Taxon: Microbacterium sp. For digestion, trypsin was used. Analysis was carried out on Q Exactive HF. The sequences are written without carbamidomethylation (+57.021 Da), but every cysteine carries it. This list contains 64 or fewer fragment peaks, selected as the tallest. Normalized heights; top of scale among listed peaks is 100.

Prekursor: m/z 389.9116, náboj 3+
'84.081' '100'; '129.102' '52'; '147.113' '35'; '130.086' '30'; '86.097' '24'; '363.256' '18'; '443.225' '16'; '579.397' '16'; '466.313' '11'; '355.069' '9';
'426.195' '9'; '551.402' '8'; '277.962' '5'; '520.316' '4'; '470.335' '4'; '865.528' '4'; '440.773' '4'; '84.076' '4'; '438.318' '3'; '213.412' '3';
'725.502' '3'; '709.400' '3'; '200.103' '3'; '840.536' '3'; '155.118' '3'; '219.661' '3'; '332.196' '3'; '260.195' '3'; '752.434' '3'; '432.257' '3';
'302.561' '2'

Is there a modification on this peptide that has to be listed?
No, there is none to report.

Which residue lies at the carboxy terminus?
Lysine, written K.

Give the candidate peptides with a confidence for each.
KAQDVRPIIK
Probability correct: 99%

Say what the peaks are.
imm. K-NH3 84.081, imm. L/I 86.097, y1-H2O 129.102, y1-NH3 130.086, y1 147.113, y2 260.195, y6++ 363.256, b4-NH3 426.195, b4 443.225, int(VRPI) 466.313, y4 470.335, y9++ 520.316, y6 725.502, y7 840.536